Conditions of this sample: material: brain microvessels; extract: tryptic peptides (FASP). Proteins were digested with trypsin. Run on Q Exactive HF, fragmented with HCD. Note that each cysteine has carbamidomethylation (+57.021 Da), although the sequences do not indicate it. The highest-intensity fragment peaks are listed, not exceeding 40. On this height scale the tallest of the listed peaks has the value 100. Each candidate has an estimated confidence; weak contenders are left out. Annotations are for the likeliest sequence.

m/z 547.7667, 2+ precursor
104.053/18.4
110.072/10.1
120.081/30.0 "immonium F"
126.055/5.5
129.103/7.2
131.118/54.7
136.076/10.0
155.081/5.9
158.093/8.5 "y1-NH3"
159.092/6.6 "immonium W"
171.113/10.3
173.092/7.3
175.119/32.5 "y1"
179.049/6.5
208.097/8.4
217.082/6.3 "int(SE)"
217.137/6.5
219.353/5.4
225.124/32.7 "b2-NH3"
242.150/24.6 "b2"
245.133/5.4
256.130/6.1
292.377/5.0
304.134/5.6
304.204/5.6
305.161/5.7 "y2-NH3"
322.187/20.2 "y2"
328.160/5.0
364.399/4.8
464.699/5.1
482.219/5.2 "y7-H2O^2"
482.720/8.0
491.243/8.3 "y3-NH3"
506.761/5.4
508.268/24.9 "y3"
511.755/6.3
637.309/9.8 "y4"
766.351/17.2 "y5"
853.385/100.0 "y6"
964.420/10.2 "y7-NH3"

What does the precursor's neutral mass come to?
By the relation M = (m/z − 1.00728) × 2, M is 1093.519 Da.

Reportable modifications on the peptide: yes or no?
No reportable modification.

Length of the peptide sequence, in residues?
8 amino acid residues.

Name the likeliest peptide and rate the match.
#1 LQSEEWFR	99%